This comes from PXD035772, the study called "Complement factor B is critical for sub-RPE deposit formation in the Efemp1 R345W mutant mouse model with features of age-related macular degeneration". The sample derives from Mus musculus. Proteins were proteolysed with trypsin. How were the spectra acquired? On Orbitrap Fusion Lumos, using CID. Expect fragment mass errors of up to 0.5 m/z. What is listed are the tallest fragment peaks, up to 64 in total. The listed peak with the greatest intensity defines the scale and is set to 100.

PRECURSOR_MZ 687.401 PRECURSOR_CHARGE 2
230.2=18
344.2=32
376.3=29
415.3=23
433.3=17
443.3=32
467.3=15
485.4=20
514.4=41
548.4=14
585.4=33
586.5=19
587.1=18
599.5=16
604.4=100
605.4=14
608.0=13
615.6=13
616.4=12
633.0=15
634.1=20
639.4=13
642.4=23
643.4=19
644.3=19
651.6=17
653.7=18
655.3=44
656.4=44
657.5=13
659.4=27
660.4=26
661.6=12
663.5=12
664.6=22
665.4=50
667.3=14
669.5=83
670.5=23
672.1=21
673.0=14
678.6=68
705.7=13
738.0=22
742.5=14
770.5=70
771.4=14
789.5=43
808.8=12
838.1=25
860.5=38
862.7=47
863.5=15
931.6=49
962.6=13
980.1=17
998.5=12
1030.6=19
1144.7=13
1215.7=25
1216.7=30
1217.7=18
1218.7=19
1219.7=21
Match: [+229.1629]-NVAAGQPMK[+229.1629]
Posterior probability: 99%
PTMs: a TMT 6/10/11-plex tag on the N-terminus and a TMT 6/10/11-plex tag on K9; Chemical formula: C54[13C]8H106N14[15N]2O16S; Calculated mass: 1372.7903 Da; Backbone bonds with an ion: 7 of 8; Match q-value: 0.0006; Stretches of unproven order: P7-M8
Labelled peaks: y3 = 604.4, b6 = 770.5, p-H2O(2+) = 678.6, y7 = 931.6, y5 = 789.5, b3 = 514.4, y6 = 860.5, b4 = 585.4, b1 = 344.2, b2 = 443.3, y1 = 376.3, b5 = 642.4, a2 = 415.3, y8 = 1030.6, a6 = 742.5, y3 iso1 = 605.4, b6 iso1 = 771.4, b8 = 998.5